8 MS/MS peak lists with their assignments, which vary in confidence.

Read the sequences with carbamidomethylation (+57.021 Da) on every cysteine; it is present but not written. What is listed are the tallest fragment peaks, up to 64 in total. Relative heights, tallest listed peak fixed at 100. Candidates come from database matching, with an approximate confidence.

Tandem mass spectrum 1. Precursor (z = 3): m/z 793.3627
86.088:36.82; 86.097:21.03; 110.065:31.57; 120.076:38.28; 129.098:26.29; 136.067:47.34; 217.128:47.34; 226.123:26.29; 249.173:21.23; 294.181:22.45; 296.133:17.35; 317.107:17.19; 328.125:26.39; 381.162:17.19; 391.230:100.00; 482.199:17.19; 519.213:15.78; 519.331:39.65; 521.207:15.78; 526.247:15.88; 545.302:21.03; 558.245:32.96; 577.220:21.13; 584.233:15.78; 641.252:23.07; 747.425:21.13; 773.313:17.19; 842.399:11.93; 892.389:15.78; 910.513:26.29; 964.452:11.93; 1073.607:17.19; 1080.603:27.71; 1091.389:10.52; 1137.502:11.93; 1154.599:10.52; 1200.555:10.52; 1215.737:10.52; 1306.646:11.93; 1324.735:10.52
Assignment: DTM(+15.99)T(+79.97)GHWEIMGLYIDKPFK
Confidence: 0.45
Other candidates: DT(+79.97)M(+15.99)TGHWEIMGLYIDKPFK (confidence 0.40); DT(+79.97)MTGHWEIM(+15.99)GLYIDKPFK (confidence 0.05)
The site of the modification is ambiguous.
Fragment ions (best match):
m/z 294.181: y2
m/z 391.230: y3
m/z 519.331: y4
m/z 747.425: y6
m/z 910.513: y7
m/z 1080.603: y9
m/z 1324.735: y11
m/z 86.097: immonium L/I

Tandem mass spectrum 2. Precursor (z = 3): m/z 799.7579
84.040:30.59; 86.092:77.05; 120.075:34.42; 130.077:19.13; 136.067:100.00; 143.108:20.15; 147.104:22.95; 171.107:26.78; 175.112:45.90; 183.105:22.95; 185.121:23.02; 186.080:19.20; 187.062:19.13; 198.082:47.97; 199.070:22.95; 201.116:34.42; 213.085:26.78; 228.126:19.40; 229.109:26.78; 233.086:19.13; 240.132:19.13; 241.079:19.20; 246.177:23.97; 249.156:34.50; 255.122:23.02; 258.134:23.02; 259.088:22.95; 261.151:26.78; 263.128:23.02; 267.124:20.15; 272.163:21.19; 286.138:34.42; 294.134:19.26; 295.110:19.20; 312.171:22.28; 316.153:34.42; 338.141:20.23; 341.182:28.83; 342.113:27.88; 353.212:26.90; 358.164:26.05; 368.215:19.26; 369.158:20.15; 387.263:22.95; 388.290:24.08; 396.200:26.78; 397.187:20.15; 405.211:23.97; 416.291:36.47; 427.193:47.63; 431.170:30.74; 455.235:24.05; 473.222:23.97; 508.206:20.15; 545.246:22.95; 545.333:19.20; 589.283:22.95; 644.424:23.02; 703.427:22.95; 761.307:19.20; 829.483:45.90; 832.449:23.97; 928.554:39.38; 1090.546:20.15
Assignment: NTVSAMQSGILFGYVGQVEGIVK
Confidence: 0.60
Fragment ions:
m/z 416.291: y4
m/z 545.333: y5
m/z 829.483: y8
m/z 928.554: y9
m/z 199.070: b2-NH3

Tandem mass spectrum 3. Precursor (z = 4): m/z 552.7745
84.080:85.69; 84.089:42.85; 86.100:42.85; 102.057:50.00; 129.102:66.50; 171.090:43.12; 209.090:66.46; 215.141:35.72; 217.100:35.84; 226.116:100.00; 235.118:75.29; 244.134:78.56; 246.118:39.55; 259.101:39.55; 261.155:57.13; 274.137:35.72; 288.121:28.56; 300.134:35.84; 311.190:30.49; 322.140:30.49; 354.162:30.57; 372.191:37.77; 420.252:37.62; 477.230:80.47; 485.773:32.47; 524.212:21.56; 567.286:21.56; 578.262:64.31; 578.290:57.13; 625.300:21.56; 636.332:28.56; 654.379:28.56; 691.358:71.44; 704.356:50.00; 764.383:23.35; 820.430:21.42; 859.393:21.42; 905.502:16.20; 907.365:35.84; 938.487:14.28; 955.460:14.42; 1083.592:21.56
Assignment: KYKPHGVCLM(+15.99)TGEITSENK
Confidence: 0.90
Fragment ions:
m/z 261.155: y2
m/z 477.230: y4
m/z 691.358: y6
m/z 420.252: b3
m/z 654.379: b5
m/z 1083.592: b9
m/z 129.102: y1-H2O
m/z 244.134: y2-NH3
m/z 372.191: y3-H2O
m/z 288.121: internal TGE
m/z 84.080: immonium K-NH3

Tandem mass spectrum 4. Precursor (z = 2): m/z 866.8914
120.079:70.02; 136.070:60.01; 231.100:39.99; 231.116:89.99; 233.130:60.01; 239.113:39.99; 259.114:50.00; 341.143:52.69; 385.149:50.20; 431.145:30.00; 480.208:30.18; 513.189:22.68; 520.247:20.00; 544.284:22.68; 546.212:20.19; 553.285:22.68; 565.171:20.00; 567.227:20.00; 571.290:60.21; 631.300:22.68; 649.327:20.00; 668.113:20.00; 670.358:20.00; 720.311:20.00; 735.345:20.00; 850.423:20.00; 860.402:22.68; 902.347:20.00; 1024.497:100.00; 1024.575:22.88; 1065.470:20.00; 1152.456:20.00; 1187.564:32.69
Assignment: EFGDPYPDQLHESAK
Confidence: 0.60
Fragment ions:
m/z 571.290: y5
m/z 1024.497: y9
m/z 1187.564: y10
m/z 546.212: b5
m/z 720.311: y13-NH3(2+)
m/z 341.143: internal PDQ
m/z 120.079: immonium F

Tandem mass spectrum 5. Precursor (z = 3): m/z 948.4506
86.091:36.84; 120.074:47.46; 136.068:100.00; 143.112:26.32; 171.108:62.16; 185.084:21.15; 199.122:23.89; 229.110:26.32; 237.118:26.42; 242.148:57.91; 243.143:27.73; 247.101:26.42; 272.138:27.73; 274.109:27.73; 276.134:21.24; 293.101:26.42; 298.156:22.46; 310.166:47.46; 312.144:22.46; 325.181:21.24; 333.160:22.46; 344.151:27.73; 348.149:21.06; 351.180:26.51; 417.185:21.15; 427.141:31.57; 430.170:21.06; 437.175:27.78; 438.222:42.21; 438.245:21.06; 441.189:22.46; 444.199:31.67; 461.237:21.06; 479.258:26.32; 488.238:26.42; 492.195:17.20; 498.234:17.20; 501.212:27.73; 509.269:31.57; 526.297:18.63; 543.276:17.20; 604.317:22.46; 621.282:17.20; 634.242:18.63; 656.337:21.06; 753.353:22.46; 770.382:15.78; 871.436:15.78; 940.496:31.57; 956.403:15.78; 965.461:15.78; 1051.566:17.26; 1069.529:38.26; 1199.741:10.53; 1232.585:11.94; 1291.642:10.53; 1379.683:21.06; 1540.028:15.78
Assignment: AVAITYTGDGGASQGDFYEGINFAGAYK
Confidence: 0.90
Fragment ions:
m/z 509.269: y5
m/z 656.337: y6
m/z 770.382: y7
m/z 940.496: y9
m/z 1069.529: y10
m/z 1232.585: y11
m/z 1379.683: y12
m/z 242.148: b3
m/z 753.353: y7-NH3

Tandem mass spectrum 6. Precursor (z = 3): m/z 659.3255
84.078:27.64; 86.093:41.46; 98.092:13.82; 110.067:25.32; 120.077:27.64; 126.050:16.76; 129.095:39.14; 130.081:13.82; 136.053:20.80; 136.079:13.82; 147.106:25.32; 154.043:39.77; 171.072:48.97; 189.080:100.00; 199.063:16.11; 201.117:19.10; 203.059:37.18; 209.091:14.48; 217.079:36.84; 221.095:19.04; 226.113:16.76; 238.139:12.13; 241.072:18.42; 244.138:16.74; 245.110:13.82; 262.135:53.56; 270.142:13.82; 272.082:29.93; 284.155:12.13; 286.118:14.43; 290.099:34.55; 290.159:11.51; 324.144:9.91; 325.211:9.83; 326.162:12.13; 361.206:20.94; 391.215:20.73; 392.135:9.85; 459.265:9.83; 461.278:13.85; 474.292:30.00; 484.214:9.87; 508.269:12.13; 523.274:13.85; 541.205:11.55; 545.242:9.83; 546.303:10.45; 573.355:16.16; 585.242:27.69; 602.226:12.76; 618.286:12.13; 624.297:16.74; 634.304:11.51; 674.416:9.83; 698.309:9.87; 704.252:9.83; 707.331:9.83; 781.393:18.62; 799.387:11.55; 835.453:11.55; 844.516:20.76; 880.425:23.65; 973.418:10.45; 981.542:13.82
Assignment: SESDSVFDQHGITVLVDK
Confidence: 0.90
Fragment ions:
m/z 262.135: y2
m/z 361.206: y3
m/z 474.292: y4
m/z 573.355: y5
m/z 674.416: y6
m/z 844.516: y8
m/z 880.425: y16(2+)
m/z 217.079: b2
m/z 245.110: y2-NH3
m/z 546.303: y10-H2O(2+)
m/z 799.387: b15-H2O(2+)
m/z 86.093: immonium L/I
m/z 120.077: immonium F

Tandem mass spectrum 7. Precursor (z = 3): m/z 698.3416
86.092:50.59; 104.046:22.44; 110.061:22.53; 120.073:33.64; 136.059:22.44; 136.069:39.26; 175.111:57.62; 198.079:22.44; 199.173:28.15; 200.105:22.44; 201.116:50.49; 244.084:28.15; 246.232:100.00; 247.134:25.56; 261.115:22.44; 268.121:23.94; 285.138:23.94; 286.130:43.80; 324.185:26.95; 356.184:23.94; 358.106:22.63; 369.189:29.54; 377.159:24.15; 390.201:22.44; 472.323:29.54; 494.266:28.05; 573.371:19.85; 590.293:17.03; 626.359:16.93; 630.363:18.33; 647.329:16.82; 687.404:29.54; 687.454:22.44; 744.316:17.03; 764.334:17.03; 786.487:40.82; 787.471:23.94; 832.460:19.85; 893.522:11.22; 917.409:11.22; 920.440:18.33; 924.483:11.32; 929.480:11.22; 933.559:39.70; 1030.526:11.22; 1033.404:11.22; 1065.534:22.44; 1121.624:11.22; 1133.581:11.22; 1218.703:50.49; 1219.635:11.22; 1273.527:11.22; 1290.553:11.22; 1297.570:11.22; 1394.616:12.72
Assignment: TNADVQDMPGMFVNTLALR
Confidence: 0.90
Fragment ions:
m/z 472.323: y4
m/z 573.371: y5
m/z 687.404: y6
m/z 786.487: y7
m/z 933.559: y8
m/z 1121.624: y10
m/z 744.316: b7

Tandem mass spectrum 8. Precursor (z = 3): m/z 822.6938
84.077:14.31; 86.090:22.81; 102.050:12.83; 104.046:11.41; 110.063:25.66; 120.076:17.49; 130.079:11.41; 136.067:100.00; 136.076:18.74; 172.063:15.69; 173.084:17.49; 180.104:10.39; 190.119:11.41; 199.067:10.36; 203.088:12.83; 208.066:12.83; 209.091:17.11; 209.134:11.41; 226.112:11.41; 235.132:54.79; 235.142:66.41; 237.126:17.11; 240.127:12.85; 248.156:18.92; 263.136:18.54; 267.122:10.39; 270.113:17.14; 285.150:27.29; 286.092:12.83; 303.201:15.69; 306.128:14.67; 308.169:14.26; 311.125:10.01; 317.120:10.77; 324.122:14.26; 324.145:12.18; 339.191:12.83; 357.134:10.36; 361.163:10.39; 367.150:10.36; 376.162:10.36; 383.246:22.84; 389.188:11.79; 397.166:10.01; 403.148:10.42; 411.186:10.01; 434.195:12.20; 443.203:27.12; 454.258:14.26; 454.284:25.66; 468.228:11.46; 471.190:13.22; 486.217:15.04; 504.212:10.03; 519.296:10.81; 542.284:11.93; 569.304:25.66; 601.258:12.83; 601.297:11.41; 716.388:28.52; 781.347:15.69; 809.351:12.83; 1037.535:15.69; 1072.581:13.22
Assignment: YVNGLESSAEDMSS(+79.97)SLFDAHVK
Confidence: 0.20
Other candidates: YVNGLESSAEDMSSS(+79.97)LFDAHVK (confidence 0.15); YVNGLESSAEDMS(+79.97)SSLFDAHVK (confidence 0.15)
The site of the modification is ambiguous.
Fragment ions (best match):
m/z 383.246: y3
m/z 454.284: y4
m/z 569.304: y5
m/z 285.150: y5(2+)
m/z 263.136: b2
m/z 434.195: b4
m/z 235.142: a2
m/z 136.076: immonium Y

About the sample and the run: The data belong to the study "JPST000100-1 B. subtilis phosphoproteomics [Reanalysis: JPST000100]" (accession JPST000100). The material is from Bacillus subtilis. Conditions of this sample: extract: phosphopeptide enrichment. Enzyme used for proteolysis: trypsin. The instrument used was TripleTOF 5600.